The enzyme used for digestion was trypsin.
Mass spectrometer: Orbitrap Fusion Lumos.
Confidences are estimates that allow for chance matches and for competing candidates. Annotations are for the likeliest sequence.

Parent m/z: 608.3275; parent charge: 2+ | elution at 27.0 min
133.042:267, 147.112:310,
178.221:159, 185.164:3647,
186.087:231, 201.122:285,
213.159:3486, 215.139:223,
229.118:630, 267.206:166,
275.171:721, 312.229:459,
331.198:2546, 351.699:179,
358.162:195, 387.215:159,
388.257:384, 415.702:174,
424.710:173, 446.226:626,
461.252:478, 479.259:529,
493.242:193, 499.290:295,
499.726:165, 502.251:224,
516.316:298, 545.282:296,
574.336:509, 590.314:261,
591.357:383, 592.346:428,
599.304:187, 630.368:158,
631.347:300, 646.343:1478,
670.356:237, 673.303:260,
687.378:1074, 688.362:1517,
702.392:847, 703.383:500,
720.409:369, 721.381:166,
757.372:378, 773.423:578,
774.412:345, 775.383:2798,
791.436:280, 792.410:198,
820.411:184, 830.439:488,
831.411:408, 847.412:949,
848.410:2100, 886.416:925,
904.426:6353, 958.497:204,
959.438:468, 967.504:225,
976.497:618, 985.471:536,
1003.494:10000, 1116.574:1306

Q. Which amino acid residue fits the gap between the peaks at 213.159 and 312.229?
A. Observed difference: 99.070. Matching residue: valine (V). Residue mass: 99.068.

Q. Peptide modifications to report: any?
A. None.

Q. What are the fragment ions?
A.
147.112  y1 +K
331.198  y3 +PS
446.226  y4 +D
646.343  y6 +TV
775.383  y7 +E
904.426  y8 +E
1003.494  y9 +V
502.251  y9++
1116.574  y10 +L
213.159  b2 +VL
312.229  b3 +V
757.372  y7-H2O
886.416  y8-H2O
985.471  y9-H2O
493.242  y9-H2O++
185.164  a2
201.122  internal-TV
229.118  internal-VE
358.162  internal-VEE

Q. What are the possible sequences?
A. VLVEETVDPSK - 99%

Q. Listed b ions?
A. b2 and b3.

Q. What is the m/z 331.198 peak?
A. m/z: 331.198 | Ion: y3 | Description: the last 3 residues (PSK), charge 1+

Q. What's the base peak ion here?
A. The ion at m/z 1003.494 is y9, corresponding to the last 9 residues (VEETVDPSK), charge 1+.